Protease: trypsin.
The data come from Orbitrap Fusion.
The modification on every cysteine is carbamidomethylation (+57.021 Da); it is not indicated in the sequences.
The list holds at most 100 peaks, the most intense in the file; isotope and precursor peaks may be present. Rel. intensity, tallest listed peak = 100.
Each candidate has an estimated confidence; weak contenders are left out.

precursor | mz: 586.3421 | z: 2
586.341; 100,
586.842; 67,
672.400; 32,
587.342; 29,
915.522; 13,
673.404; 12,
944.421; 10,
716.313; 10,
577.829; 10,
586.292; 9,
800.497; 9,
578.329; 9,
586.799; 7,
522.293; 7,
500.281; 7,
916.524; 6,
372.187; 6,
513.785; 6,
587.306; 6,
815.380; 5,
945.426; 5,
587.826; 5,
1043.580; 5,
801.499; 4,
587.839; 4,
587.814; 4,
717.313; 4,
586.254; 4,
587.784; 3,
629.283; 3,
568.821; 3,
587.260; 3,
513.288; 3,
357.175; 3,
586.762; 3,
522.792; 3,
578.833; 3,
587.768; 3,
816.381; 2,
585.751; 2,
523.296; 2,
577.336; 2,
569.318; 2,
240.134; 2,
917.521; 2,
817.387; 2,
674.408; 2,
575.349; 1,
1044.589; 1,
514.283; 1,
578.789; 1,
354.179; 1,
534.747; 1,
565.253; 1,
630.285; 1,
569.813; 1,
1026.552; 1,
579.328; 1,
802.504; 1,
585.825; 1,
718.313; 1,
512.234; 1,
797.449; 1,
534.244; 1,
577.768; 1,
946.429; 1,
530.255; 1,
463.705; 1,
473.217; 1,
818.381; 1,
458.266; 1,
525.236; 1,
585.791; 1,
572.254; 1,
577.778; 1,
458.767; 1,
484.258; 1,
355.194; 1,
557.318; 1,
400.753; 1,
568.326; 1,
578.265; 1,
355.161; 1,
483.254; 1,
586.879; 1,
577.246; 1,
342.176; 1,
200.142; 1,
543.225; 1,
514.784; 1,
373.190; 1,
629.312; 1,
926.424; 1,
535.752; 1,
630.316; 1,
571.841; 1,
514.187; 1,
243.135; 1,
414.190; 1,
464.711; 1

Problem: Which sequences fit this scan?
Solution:
1) KQDKPSLSLR (prob. 99%)

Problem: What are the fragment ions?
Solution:
parent^2 586.341
parent^2+i 586.842
y6 672.400
y8 915.522
y6+i 673.404
parent-NH3^2 577.829
y7 800.497
parent-NH3^2+i 578.329
y9^2 522.293
b4 500.281
y8+i 916.524
b3 372.187
y9-NH3^2 513.785
y9 1043.580
y7+i 801.499
y9-H2O^2 513.288
y9^2+i 522.792
parent-NH3^2+2i 578.833
y9^2+2i 523.296
parent-H2O^2 577.336
b2-NH3 240.134
y8+2i 917.521
y6+2i 674.408
y5 575.349
y9+i 1044.589
y9-NH3^2+i 514.283
b3-H2O 354.179
y9-NH3 1026.552
y7+2i 802.504
b7 797.449
y8^2 458.266
y8^2+i 458.767
y7^2 400.753
b3-NH3 355.161
b4-NH3 483.254
y9-NH3^2+2i 514.784
b3+i 373.190